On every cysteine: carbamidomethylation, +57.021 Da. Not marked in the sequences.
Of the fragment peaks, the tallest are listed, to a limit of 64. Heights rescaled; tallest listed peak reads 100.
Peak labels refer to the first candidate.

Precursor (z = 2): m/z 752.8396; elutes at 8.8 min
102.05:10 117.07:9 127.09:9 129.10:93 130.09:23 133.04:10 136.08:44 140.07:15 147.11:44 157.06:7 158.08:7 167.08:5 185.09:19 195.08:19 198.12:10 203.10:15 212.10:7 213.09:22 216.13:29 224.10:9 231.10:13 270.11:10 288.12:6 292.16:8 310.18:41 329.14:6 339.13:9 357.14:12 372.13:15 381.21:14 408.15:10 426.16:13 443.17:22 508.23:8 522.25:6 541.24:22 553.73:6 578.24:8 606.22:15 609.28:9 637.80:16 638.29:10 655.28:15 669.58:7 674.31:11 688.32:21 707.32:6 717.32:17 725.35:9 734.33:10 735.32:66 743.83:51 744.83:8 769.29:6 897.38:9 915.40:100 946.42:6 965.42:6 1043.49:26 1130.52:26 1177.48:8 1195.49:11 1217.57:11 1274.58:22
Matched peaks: a1+ (102.05); y1-H2O+ (129.10); y1-NH3+ (130.09); immonium C(cam) (133.04); immonium Y (136.08); y1+ (147.11); internal SK-H2O (198.12); a2+ (203.10); internal PN (212.10); b2-H2O+ (213.09); internal SK (216.13); b2+ (231.10); b3-H2O+ (270.11); b3+ (288.12); y2-H2O+ (292.16); y2+ (310.18); b4-H2O+ (357.14); internal PNC (372.13); y3+ (381.21); internal PNCA (443.17); y8++ (522.25); y4+ (541.24); b10-H2O++ (553.73); y10++ (609.28); y11++ (637.80); y5+ (655.28); y12++ (688.32); b7-H2O+ (735.32); precursor-H2O++ (743.83); y7+ (915.40); b9-H2O+ (946.42); y8+ (1043.49); y9+ (1130.52); b11-H2O+ (1177.48); b11+ (1195.49); y10+ (1217.57); y11+ (1274.58)
Candidates:
#1 ETGSSKYPNCAYK (secure, 99%)
PTMs: only the fixed ones; Mass error: -1.2 ppm; Share of listed intensity explained: 76%; Backbone bonds with an ion: 11 of 12; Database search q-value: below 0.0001; Organism: Bos taurus; Precursor neutral mass: 1503.665 Da

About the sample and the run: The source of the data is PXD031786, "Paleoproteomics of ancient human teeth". Sample species: Homo sapiens. Experimental condition: material: ancient tooth. Proteins were cut into peptides with trypsin. MS used: Orbitrap Exploris 480.